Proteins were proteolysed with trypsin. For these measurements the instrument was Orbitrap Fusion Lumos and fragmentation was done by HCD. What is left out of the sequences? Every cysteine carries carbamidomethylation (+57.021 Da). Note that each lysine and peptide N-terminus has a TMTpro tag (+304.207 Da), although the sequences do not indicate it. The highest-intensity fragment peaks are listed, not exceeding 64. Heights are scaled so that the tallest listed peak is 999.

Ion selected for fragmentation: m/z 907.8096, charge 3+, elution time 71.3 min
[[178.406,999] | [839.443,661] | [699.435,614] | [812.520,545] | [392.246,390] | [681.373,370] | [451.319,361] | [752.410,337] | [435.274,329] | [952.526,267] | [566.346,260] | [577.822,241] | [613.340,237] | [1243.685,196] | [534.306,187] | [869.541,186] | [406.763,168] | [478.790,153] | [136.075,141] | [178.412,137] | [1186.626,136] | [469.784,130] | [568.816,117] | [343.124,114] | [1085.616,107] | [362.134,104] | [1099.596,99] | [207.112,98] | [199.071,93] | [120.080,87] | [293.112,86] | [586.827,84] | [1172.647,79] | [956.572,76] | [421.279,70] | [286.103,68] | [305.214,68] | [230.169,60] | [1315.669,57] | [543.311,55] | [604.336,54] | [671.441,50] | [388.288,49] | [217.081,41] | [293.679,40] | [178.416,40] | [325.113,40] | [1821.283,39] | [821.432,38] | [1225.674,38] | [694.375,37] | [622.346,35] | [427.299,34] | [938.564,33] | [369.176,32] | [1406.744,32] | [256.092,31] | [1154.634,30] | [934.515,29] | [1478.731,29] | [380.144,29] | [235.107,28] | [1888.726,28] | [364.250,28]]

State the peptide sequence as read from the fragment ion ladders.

With m/z 907.8096 and charge 3+, the precursor has a neutral mass of 2720.407 Da.

y ladder, read from the C-terminal end, beginning with water plus a proton (19.018):
y1 451.319: +432.301 = K(+304.21)
y2 566.346: +115.027 = D
y3 681.373: +115.027 = D
y4 752.410: +71.037 = A
y5 839.443: +87.033 = S
y6 952.526: +113.083 = L/I
y7 1099.596: +147.070 = F
y8 1186.626: +87.030 = S
y9 1315.669: +129.043 = E
y10 1478.731: +163.062 = Y
Difference between MH+ and the last y ion: 1242.68 = a gap that this step does not resolve

b ions in order from the N-terminus, measured from a proton (1.007):
b1 392.246: +391.239 = S with the terminal +304.21
b 699.435: +307.189 = a gap that this step does not resolve
b 812.520: +113.085 = L/I
b 869.541: +57.021 = G
b 956.572: +87.031 = S
b 1085.616: +129.044 = E
b 1172.647: +87.031 = S
b 1243.685: +71.038 = A
b 1406.744: +163.059 = Y

That gives S{307.189}LGSESAYESFLSADDK; these steps do not settle the rest. Mass does not tell L from I, so L stands for either.

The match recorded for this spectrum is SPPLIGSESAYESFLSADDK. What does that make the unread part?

307.189 = PPL (calculated 307.190)
Total: 2720.404 Da calculated, 2720.407 Da from the precursor.

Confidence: 0.99
Labelled peaks:
451.319	y1
566.346	y2
681.373	y3
752.410	y4
839.443	y5
952.526	y6
1099.596	y7
1186.626	y8
1315.669	y9
1478.731	y10
392.246	b1
699.435	b4
812.520	b5
869.541	b6
956.572	b7
1085.616	b8
1172.647	b9
1243.685	b10
1406.744	b11
821.432	y5-H2O
934.515	y6-H2O
938.564	b7-H2O
1154.634	b9-H2O
1225.674	b10-H2O
364.250	a1
671.441	a4
199.071	SE-H2O internal
207.112	AY-CO internal
217.081	SE internal
235.107	AY internal
293.112	YE internal
362.134	YES-H2O internal
380.144	YES internal
421.279	PPLI internal
120.080	imm. F
136.075	imm. Y
305.214	whole tag